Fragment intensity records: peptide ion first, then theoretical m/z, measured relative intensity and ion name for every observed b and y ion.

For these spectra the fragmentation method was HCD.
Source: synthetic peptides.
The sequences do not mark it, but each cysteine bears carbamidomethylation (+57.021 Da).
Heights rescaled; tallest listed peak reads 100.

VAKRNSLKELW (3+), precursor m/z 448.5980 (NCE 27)
171.113 = 10.0 = b2+
205.097 = 43.0 = y1+
285.180 = 1.0 = b5++
318.181 = 11.0 = y2+
385.238 = 2.0 = b7++
513.806 = 32.0 = b9++
523.293 = 6.0 = y8++
570.348 = 71.0 = b10++
575.319 = 5.0 = y4+
587.341 = 55.0 = y9++
622.859 = 100.0 = y10++
688.403 = 1.0 = y5+
769.468 = 4.0 = b7+
897.563 = 2.0 = b8+

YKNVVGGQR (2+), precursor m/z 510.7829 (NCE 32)
175.119 = 2.0 = y1+
292.166 = 17.0 = b2+
360.199 = 2.0 = y3+
406.208 = 11.0 = b3+
417.220 = 26.0 = y4+
429.251 = 16.0 = y8++
505.277 = 4.0 = b4+
516.289 = 38.0 = y5+
604.345 = 2.0 = b5+
615.357 = 24.0 = y6+
729.400 = 100.0 = y7+
857.495 = 3.0 = y8+

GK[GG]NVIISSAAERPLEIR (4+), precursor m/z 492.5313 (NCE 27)
175.119 = 3.0 = y1+
257.143 = 3.0 = b4++
288.203 = 13.0 = y2+
300.167 = 2.0 = b2+
313.685 = 2.0 = b5++
370.227 = 1.0 = b6++
392.245 = 3.0 = y6++
414.210 = 8.0 = b3+
456.767 = 4.0 = y7++
457.259 = 1.0 = b8++
492.285 = 30.0 = y8++
492.777 = 13.0 = b9++
513.278 = 26.0 = b4+
527.804 = 19.0 = y9++
528.296 = 10.0 = b10++
571.320 = 31.0 = y10++
614.836 = 100.0 = y11++
626.362 = 29.0 = b5+
671.378 = 85.0 = y12++
727.920 = 14.0 = y13++
739.446 = 3.0 = b6+

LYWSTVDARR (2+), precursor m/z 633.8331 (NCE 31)
175.119 = 57.0 = y1+
277.155 = 38.0 = b2+
308.680 = 3.0 = y5++
331.220 = 1.0 = y2+
359.204 = 6.0 = y6++
402.257 = 70.0 = y3+
402.720 = 14.0 = y7++
463.234 = 14.0 = b3+
495.759 = 100.0 = y8++
517.284 = 14.0 = y4+
550.266 = 8.0 = b4+
577.291 = 57.0 = y9++
651.314 = 2.0 = b5+
717.400 = 11.0 = y6+
804.432 = 27.0 = y7+
865.409 = 7.0 = b7+
990.512 = 18.0 = y8+
1092.547 = 17.0 = b9+

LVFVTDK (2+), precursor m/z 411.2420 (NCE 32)
147.113 = 21.0 = y1+
213.160 = 28.0 = b2+
262.140 = 34.0 = y2+
305.166 = 2.0 = y5++
360.228 = 2.0 = b3+
363.187 = 91.0 = y3+
462.256 = 26.0 = y4+
609.324 = 100.0 = y5+
708.393 = 17.0 = y6+

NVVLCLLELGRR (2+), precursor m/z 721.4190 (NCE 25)
175.119 = 71.1 = y1+
214.119 = 48.1 = b2+
313.187 = 42.3 = b3+
388.242 = 11.5 = y3+
426.271 = 7.7 = b4+
501.326 = 100.0 = y4+
565.329 = 13.5 = y9++
586.302 = 11.5 = b5+
614.863 = 25.0 = y10++
630.368 = 11.5 = y5+
699.386 = 17.3 = b6+
812.470 = 21.2 = b7+
941.512 = 30.8 = b8+
1016.567 = 17.3 = y8+
1054.597 = 9.6 = b9+
1129.651 = 17.3 = y9+
1267.719 = 67.3 = b11+

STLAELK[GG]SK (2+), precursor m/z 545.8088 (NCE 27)
147.113 = 4.0 = y1+
189.087 = 25.0 = b2+
234.145 = 9.0 = y2+
302.171 = 13.0 = b3+
373.208 = 12.0 = b4+
395.227 = 2.0 = y6++
451.769 = 26.0 = y7++
476.283 = 23.0 = y3+
589.367 = 32.0 = y4+
615.335 = 2.0 = b6+
718.409 = 58.0 = y5+
789.446 = 100.0 = y6+
857.473 = 4.0 = b7+
902.531 = 51.0 = y7+

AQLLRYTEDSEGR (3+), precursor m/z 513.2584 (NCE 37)
175.119 = 11.0 = y1+
200.103 = 32.0 = b2+
232.140 = 29.0 = y2+
313.187 = 3.0 = b3+
361.183 = 4.0 = y3+
448.215 = 37.0 = y4+
556.752 = 10.0 = y9++
563.242 = 17.0 = y5+
582.372 = 2.0 = b5+
613.294 = 36.0 = y10++
669.836 = 100.0 = y11++
692.285 = 10.0 = y6+
733.865 = 7.0 = y12++
745.436 = 1.0 = b6+
793.332 = 9.0 = y7+
956.396 = 14.0 = y8+
1090.553 = 1.0 = b9+

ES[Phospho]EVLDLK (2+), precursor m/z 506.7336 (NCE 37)
147.113 = 54.0 = y1+
260.197 = 100.0 = y2+
297.048 = 1.0 = b2+
375.224 = 38.0 = y3+
488.308 = 45.0 = y4+
587.376 = 19.0 = y5+
716.419 = 3.0 = y6+

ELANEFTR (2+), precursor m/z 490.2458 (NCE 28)
175.119 = 8.0 = y1+
243.134 = 20.0 = b2+
276.167 = 30.0 = y2+
314.171 = 2.0 = b3+
333.664 = 8.0 = y5++
369.182 = 10.0 = y6++
423.235 = 47.0 = y3+
425.725 = 4.0 = y7++
552.278 = 42.0 = y4+
666.321 = 58.0 = y5+
737.358 = 100.0 = y6+